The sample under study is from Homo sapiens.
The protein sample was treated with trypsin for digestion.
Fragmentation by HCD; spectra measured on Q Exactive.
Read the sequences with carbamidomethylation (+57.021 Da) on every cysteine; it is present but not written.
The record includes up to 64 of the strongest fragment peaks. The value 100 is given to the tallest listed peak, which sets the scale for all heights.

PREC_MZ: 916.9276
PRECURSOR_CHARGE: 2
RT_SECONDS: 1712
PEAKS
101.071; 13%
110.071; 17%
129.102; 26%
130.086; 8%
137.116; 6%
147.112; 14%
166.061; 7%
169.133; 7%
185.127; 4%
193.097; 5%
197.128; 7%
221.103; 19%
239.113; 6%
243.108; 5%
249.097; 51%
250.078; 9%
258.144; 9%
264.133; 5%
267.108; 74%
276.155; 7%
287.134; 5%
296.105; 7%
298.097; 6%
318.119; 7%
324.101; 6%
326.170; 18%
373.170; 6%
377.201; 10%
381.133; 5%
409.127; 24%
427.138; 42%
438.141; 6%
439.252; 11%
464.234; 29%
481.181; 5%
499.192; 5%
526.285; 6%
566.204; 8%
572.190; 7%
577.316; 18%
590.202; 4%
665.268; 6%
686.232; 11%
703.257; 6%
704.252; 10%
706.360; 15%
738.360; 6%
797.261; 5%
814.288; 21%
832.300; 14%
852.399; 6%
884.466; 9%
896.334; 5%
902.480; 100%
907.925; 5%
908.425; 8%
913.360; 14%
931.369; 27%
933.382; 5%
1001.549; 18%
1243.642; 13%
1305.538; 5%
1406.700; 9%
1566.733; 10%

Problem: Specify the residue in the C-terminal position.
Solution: Lysine (K).

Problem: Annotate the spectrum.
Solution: 147.11 is y(1), 276.16 is y(2), 377.20 is y(3), 464.23 is y(4), 577.32 is y(5), 706.36 is y(6), 902.48 is y(8), 1001.55 is y(9), 1243.64 is y(11), 1406.70 is y(12), 1566.73 is y(13), 852.40 is y(14)^2, 267.11 is b(2), 427.14 is b(3), 590.20 is b(4), 704.25 is b(5), 832.30 is b(6), 931.37 is b(7), 129.10 is y(1)-H2O, 130.09 is y(1)-NH3, 258.14 is y(2)-H2O, 884.47 is y(8)-H2O, 249.10 is b(2)-H2O, 409.13 is b(3)-H2O, 572.19 is b(4)-H2O, 686.23 is b(5)-H2O, 814.29 is b(6)-H2O, 913.36 is b(7)-H2O, 239.11 is a(2), 907.93 is parent-H2O^2, 169.13 is internal VP-CO, 197.13 is internal VP, 243.11 is internal NQ, 296.11 is internal CY-CO, 298.10 is internal HC, 324.10 is internal CY, 326.17 is internal PVE, 438.14 is internal CYN, 439.25 is internal PVEL, 526.29 is internal PVELS, 566.20 is internal CYNQ, 101.07 is imm. Q, 110.07 is imm. H, 908.43 is parent-H2O^2 iso1

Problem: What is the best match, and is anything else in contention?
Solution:
1) EHCYNQVPVELSTEK (prob. 99%)

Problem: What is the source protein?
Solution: Bifunctional 3'-5' exonuclease/ATP-dependent helicase WRN (WRN, Q14191), residues 1088 to 1102.

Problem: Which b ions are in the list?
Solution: b2, b3, b4, b5, b6 and b7.

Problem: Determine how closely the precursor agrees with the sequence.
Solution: -0.2 ppm, based on a calculated m/z of 916.9278.

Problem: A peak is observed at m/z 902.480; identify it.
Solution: Ion y(8) is the peak at m/z 902.480: the last 8 residues (PVELSTEK), charge 1+.